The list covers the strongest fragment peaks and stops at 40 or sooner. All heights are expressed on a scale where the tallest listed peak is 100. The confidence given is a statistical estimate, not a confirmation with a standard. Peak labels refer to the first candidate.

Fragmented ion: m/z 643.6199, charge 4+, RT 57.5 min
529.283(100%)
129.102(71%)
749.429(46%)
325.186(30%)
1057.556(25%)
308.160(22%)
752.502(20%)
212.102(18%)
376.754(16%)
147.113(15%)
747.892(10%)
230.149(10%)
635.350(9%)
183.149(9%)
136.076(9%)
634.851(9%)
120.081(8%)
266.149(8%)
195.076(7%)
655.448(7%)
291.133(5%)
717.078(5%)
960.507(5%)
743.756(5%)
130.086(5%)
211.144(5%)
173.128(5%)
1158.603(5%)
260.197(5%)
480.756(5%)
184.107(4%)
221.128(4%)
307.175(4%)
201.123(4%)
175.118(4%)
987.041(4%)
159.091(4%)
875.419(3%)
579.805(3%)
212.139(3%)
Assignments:
mz,ion
129.102,y1-H2O+
130.086,y1-NH3+
147.113,y1+
183.149,int PL-CO
184.107,a2+
195.076,b2-NH3+
211.144,int PL
212.102,b2+
307.175,b3-H2O+
308.160,b3-NH3+
325.186,b3+
376.754,y7++
655.448,y6+
717.078,y20+++
749.429,y21+++
752.502,y7+
1057.556,b11-H2O+
Rank 1: NPLPPSVGVVDKKEETQPPVALKK isolated at M+1
Assignment confidence: fairly confident
Modified residues: none
Elemental formula: C116H196N30O35
Explained intensity: 58%
Bonds covered: 6 of 23
Taxon: Homo sapiens
Observed mass: 2570.450 Da (M+1 peak)
Order not fixed by the main ion series: N1-P2, P5-Q17, P19-K23

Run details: Derived from Homo sapiens. Conditions of this sample: method: strong cation exchange fractionation; extract: strong cation exchange peptide fraction; fraction: SCX fraction 5. The sample was digested using trypsin. Fragmentation was carried out by HCD.